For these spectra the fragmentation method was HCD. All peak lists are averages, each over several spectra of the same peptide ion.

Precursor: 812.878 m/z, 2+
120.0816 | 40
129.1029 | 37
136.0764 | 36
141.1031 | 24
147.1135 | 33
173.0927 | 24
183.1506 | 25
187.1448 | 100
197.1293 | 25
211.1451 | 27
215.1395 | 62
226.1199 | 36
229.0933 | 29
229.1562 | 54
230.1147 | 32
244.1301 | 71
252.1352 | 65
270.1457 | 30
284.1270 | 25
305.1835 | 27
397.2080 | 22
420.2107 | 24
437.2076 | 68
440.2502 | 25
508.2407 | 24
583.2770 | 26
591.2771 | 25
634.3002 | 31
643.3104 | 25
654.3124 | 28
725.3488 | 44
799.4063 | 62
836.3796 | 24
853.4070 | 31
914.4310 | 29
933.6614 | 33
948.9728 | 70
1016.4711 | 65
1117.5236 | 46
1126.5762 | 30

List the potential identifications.
Q(pyro)IDPATYQAAYDSAK (confidence 99%)

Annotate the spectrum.
b4+: 437.2076
y9+: 1016.4711
internal-PAT-H2O: 252.1352
y10+: 1117.5236
y7+: 725.3488
y1-H2O+: 129.1029
imm(Y): 136.0764
y1+: 147.1135
y12-H2O++: 634.3002
y8+: 853.4070
internal-PAT: 270.1457
y6+: 654.3124
y3+: 305.1835
y5+: 583.2770
a2+: 197.1293
internal-DPA: 284.1270
y12++: 643.3104
b6-H2O+: 591.2771
b5+: 508.2407
y8-NH3+: 836.3796
y4+: 420.2107
internal-IDPA: 397.2080

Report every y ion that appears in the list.
y1, y3, y4, y5, y6, y7, y8, y9, y10 and y12.

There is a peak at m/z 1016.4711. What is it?
Ion: y9+. m/z: 1016.4711. Corresponds to the last 9 residues (YQAAYDSAK), charge 1+.

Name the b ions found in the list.
b4 and b5.